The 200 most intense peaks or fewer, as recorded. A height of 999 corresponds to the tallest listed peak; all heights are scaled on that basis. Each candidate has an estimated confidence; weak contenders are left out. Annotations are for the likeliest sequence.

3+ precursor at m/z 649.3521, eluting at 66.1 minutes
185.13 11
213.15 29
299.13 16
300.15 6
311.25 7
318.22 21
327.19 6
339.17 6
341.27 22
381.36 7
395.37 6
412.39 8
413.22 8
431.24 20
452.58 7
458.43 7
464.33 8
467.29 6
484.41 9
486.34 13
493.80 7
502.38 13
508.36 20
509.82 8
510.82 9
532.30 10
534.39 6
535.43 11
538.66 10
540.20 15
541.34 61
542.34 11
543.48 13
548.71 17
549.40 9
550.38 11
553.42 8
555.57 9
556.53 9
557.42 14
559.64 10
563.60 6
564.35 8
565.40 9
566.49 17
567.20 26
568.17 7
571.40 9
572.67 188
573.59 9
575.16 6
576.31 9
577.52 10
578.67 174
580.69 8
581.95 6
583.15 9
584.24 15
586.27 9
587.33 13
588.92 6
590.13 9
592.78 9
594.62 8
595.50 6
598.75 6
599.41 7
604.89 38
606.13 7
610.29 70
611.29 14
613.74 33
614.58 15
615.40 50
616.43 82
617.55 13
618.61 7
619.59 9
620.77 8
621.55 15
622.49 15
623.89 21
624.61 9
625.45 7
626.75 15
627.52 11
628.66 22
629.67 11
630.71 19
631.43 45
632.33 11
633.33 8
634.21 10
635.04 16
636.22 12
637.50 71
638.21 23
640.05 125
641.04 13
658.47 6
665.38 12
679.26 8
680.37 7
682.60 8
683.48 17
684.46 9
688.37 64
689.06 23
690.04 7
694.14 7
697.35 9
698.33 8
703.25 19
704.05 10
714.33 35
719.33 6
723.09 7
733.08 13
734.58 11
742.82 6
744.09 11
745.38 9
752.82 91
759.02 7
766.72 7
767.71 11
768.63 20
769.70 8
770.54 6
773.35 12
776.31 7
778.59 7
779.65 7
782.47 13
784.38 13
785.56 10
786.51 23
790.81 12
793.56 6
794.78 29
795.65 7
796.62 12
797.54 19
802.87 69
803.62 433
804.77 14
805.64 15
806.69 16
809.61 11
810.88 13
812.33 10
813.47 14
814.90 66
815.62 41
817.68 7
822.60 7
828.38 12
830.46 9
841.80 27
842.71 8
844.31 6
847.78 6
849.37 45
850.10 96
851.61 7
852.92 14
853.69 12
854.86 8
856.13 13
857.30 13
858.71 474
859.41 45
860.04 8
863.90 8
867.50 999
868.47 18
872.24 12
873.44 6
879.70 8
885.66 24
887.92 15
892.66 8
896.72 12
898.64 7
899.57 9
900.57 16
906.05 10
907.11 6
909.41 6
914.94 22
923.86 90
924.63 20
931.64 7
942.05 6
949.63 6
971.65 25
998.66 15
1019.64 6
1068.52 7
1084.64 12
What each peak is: 541.34 y5; 623.89 y11^2; 688.37 y12^2; 752.82 y13^2; 803.62 y14^2; 867.50 y15^2; 578.67 y15^3; 923.86 y16^2; 616.43 y16^3; 213.15 b2; 341.27 b3; 858.71 y15-H2O^2; 572.67 y15-H2O^3; 542.34 y5+i
Ranking:
#1 VLQTEEQVDK[Label:13C(6)15N(2)]NIEGISK[Label:13C(6)15N(2)]: 0.99
Modifications: a heavy SILAC label on K10 and a heavy SILAC label on K17 | Calculated monoisotopic mass: 1945.0339 Da | Matched intensity: 50% | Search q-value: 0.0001 | From protein: Tyrosine--tRNA ligase (tyrS, A6QHR2) | Position in protein: 89-105 | Organism: Staphylococcus aureus

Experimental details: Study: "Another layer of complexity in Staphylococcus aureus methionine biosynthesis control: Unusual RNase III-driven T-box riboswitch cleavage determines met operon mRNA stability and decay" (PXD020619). The specimen is from Staphylococcus aureus subsp. aureus str. Newman. Proteins were proteolysed with trypsin. The fragmentation method was CID. The fragment scans are low resolution (about ±0.5 m/z).